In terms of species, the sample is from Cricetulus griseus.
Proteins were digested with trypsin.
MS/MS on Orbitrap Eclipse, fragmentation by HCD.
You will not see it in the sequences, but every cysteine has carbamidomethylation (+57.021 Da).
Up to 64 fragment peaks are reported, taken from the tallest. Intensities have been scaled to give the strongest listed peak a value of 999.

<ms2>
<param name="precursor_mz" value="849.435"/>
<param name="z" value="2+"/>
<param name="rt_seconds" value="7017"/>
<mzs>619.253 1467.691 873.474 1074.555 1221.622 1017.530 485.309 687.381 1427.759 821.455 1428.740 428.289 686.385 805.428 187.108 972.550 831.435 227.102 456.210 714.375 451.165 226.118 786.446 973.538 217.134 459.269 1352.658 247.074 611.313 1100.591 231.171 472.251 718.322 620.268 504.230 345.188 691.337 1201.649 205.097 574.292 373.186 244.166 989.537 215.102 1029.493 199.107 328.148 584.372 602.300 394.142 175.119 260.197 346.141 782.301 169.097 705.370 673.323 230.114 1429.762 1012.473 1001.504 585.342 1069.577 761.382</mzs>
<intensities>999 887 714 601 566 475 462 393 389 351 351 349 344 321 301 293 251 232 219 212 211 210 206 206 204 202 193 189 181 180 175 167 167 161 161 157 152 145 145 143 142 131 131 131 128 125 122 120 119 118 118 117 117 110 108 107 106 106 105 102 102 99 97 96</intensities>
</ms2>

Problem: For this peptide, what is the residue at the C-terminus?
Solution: L/I, that is, leucine or isoleucine.

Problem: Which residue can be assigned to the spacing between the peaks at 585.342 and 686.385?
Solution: A residue mass of 101.048, that of threonine (T), matches the observed gap of 101.043.

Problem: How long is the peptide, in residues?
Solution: Residues: 15.

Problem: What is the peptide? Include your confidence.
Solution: VRTDITYPAGFMDVI (prob. 0.99)

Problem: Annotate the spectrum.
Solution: 619.25: int PAGFMD; 1467.69: b13+; 1074.56: b10+; 1221.62: b11+; 1017.53: b9+; 686.39: b6+; 831.44: b7-H2O+; 451.17: int GFMD; 226.12: int PAG; 1352.66: b12+; 611.31: b11++; 231.17: y2+; 472.25: b4+; 373.19: int PAGF; 989.54: a9+; 602.30: b11-H2O++; 394.14: int FMD; 346.14: int MDV; 1012.47: y9+; 585.34: b5+